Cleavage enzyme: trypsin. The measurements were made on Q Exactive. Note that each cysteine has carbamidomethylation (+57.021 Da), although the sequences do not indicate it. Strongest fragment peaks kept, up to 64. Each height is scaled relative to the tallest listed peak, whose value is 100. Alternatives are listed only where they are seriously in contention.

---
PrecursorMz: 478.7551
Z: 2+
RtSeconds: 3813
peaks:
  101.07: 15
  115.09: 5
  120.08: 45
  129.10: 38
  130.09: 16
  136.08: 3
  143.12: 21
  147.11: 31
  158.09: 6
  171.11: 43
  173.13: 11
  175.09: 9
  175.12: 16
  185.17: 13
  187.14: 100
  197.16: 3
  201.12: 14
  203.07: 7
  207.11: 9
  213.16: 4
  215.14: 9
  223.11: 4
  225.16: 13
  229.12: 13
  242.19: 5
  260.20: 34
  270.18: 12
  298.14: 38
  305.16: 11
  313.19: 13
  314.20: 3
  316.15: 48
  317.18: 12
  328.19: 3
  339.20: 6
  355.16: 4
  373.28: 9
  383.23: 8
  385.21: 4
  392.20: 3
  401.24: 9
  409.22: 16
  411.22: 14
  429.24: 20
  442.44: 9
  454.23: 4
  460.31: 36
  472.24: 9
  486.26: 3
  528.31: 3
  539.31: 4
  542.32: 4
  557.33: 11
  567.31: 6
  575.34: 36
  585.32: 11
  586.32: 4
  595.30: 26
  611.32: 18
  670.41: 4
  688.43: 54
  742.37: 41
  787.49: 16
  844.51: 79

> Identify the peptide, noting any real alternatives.
TLFWSFR
Confidence in the match: 0.95

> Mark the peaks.
175.12: y_1; 409.22: y_3; 595.30: y_4; 742.37: y_5; 215.14: b_2; 158.09: y_1-NH3; 305.16: y_2-NH3; 392.20: y_3-NH3; 187.14: a_2; 120.08: imm F
Looks chimeric with: IGVLDSLLK (2+), giving 147.11: y_1; 171.11: b_2; 260.20: y_2; 270.18: b_3; 373.28: y_3; 460.31: y_4; 575.34: y_5; 585.32: b_6; 688.43: y_6; 787.49: y_7; 844.51: y_8